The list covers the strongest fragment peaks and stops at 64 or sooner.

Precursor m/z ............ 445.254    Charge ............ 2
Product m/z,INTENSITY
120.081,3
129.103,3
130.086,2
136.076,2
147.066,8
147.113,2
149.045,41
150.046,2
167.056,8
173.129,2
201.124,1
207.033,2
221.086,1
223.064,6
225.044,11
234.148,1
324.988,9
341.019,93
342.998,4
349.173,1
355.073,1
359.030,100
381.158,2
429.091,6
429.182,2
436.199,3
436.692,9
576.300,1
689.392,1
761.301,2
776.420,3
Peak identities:
y1 +K	147.113
y2 +S	234.148
y3 +D	349.173
y5 +NL	576.300
y6 +L	689.392
y7 +S	776.420
b2 +IS	201.124
y1-H2O	129.103
y1-NH3	130.086
a2	173.129
Candidates, best first:
#1 ISLNLDSK (prob. 90%)
Monoisotopic mass: 888.4916 Da
Matched intensity: 6%
Measured neutral mass: 888.493 Da
Order not shown by the fragments: N4-L5

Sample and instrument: The sample was sourced from Saccharomyces cerevisiae. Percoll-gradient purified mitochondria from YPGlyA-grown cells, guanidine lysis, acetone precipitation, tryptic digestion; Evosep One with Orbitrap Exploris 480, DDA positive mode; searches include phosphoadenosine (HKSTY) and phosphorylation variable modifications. For digestion, trypsin was used. Fragmentation used: HCD.